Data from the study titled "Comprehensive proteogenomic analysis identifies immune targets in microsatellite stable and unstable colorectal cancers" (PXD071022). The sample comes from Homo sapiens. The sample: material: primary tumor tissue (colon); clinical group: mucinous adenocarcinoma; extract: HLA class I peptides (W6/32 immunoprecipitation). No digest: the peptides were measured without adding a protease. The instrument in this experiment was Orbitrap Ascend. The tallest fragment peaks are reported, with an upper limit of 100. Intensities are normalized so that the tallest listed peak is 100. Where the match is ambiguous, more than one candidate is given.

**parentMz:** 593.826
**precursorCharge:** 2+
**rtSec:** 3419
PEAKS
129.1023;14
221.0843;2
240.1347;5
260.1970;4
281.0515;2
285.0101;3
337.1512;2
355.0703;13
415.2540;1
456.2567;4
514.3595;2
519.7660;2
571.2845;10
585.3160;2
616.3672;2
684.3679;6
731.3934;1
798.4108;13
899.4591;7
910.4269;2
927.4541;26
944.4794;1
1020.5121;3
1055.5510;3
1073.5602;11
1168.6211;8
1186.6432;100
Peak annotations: 260.1970 y2, 456.2567 b4, 519.7660 b9-NH3++, 571.2845 b5, 585.3160 precursor-NH3++, 616.3672 y5, 684.3679 b6, 731.3934 y6, 798.4108 b7, 899.4591 a8, 910.4269 b8-NH3, 927.4541 b8, 1055.5510 b9, 1186.6432 precursor
Candidate: RLADDLNEKI [99%]
Mods: none
Explained intensity: 73%
Bond coverage: 6 of 9
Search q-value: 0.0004
Precursor neutral mass: 1185.637 Da